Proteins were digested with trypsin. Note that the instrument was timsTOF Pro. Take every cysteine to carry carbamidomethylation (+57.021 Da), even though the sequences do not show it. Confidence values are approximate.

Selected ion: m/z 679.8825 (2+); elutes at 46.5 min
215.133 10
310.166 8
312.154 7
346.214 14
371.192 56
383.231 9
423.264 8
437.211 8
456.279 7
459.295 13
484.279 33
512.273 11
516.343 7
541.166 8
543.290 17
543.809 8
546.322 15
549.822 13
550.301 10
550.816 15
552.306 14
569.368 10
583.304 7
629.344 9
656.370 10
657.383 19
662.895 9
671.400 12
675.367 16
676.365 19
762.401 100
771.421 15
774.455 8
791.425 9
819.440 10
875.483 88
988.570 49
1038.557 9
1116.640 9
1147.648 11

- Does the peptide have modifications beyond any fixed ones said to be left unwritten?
  No, none to report.

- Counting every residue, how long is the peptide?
  Number of residues: 12.

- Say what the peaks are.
  762.401 = y7, 875.483 = y8, 371.192 = b3, 988.570 = y9, 484.279 = b4, 675.367 = y6, 546.322 = y5, 346.214 = y3, 459.295 = y4, 549.822 = y10-18^2, 550.301 = y10-17^2, 1116.640 = y10

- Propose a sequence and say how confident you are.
  LEQILSESIQAK
Estimated probability: 99%

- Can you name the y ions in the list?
  y3, y4, y5, y6, y7, y8, y9 and y10.

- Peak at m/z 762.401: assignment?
  Peak at m/z 762.401, assigned y7: the last 7 residues (SESIQAK), charge 1+.